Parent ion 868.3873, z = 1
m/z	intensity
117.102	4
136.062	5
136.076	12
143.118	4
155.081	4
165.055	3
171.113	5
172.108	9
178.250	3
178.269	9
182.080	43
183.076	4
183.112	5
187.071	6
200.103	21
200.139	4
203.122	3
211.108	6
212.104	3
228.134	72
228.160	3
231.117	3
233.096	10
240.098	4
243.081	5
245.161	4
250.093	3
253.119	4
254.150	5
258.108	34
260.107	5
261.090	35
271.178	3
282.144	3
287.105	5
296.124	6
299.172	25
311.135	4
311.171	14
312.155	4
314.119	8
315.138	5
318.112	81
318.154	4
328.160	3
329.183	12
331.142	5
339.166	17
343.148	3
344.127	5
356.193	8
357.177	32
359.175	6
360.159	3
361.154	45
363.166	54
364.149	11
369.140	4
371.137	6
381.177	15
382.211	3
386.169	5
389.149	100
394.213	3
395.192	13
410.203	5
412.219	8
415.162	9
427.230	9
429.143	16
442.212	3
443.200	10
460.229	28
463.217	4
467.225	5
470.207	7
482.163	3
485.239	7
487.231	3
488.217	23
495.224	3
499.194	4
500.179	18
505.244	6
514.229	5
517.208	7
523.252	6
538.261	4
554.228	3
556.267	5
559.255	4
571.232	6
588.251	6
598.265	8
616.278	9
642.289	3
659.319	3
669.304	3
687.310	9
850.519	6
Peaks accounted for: 182.080 y(1)+, 253.119 y(2)+, 381.177 y(3)+, 261.090 b(2)+, 318.112 b(3)+, 389.149 b(4)+, 488.217 b(5)+, 616.278 b(6)+, 687.310 b(7)+, 363.166 y(3)-H2O+, 463.217 y(4)-NH3+, 371.137 b(4)-H2O+, 470.207 b(5)-H2O+, 598.265 b(6)-H2O+, 669.304 b(7)-H2O+, 233.096 a(2)+, 361.154 a(4)+, 659.319 a(7)+, 228.134 internal-GAV, 240.098 internal-EGA-H2O, 258.108 internal-EGA, 299.172 internal-AVQ, 356.193 internal-GAVQ, 357.177 internal-EGAV, 136.076 Y immonium
Best hit: MEGAVQAY
Chance of being right: 99%
Modifications: none
Mass error: +0.4 ppm
Explained intensity: 58%
Bond coverage: 6 of 7
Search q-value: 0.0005
Source protein: UDP-N-acetylglucosamine--peptide N-acetylglucosaminyltransferase 110 kDa subunit (OGT, O15294)
Position in protein: 139-146
Measured neutral mass: 867.380 Da
Order not shown by the fragments: M1-E2

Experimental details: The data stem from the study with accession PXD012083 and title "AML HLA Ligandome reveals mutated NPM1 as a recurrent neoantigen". Sample from Homo sapiens. Experimental condition: clinical group: acute myeloid leukemia; extract: HLA-bound peptides (immunoprecipitation). The peptides under study were measured in the absence of a protease digestion step. Frag. method: HCD.